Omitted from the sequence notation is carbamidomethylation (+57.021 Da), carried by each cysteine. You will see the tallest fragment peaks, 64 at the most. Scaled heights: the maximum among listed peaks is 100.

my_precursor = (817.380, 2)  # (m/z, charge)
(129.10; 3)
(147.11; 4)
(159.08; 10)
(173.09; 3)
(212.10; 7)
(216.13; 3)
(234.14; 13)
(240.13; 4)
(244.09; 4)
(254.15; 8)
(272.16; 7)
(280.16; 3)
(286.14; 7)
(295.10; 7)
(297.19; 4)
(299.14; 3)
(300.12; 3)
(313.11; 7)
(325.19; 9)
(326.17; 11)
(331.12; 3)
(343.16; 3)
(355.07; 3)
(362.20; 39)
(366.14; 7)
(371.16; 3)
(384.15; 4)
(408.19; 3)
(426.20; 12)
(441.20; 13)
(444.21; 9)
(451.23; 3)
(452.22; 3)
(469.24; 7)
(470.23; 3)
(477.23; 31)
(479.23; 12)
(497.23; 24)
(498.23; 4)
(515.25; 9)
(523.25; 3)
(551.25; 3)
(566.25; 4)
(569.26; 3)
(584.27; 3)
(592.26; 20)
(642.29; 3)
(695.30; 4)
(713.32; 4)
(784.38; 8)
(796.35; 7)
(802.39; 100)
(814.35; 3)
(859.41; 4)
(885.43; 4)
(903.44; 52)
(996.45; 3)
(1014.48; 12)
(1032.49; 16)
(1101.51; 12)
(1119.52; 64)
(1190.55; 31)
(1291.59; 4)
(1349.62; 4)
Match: GDLGTASETPLDDGASK, 0.99
Mods: none
Elemental formula: C66H108N18O30
Calculated mass: 1632.7479 Da
From protein: Golgi-associated PDZ and coiled-coil motif-containing protein (GOPC, Q9HD26)
Position in protein: 433-449
Species: Homo sapiens
Observed mass: 1632.745 Da
Residues the ladder does not order: G1-L3, P10-L11, G14-A15
Fragment matches:
mz,ion
129.10,y1-H2O
147.11,y1
159.08,GT internal
173.09,TA internal
216.13,y2-H2O
234.14,y2
244.09,DGA internal
254.15,LGT-H2O internal
272.16,LGT internal
286.14,b3
326.17,PLD internal
331.12,DGAS internal
343.16,b4
362.20,y4
426.20,b5-H2O
441.20,PLDD internal
444.21,b5
477.23,y5
497.23,b6-H2O
515.25,b6
569.26,PLDDGA internal
584.27,b7-H2O
592.26,y6
713.32,b8-H2O
784.38,y8-H2O
802.39,y8
814.35,b9-H2O
885.43,y9-H2O
903.44,y9
1014.48,y10-H2O
1032.49,y10
1101.51,y11-H2O
1119.52,y11
1190.55,y12
1291.59,y13

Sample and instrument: Organism(s): Homo sapiens. The method of fragmentation was HCD.